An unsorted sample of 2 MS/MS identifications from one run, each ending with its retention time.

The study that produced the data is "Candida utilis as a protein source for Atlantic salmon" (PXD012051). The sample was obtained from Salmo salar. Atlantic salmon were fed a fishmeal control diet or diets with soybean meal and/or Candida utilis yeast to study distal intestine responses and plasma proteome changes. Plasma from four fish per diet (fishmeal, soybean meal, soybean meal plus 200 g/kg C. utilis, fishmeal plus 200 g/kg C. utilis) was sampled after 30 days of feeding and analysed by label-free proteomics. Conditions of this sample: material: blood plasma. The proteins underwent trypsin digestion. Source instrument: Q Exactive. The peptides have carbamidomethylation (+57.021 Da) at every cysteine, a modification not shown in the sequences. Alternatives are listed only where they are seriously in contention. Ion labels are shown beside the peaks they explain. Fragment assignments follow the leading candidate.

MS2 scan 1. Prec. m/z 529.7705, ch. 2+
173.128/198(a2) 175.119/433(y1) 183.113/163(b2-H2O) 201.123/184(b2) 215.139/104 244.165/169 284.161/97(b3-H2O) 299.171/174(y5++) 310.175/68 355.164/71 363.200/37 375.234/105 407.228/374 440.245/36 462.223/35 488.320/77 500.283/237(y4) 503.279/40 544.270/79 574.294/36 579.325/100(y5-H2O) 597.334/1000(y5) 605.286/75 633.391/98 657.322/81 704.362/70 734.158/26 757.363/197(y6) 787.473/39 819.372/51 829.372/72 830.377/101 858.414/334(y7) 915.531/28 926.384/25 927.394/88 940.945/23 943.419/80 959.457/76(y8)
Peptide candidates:
  VTTCPPLDR (99%)
RT: 33.6 min

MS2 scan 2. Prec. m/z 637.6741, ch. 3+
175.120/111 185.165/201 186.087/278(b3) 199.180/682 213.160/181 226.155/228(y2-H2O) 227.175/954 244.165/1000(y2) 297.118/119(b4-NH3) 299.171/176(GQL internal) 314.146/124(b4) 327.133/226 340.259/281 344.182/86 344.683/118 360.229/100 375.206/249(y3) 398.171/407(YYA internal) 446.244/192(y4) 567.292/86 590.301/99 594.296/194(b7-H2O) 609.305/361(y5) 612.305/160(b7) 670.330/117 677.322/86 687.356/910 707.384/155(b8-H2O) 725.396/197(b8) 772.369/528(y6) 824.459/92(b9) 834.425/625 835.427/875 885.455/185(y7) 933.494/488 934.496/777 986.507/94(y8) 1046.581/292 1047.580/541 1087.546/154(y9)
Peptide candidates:
  GAGQGQLLVTTLYYAMPK (99%)
Probable second peptide in the scan: LLIVFPWTQR (2+), giving y1 175.120, b2 227.175, b3 340.259, y4 590.301, y5 687.356, y6 834.425, y7 933.494, y8 1046.581
RT: 120.3 min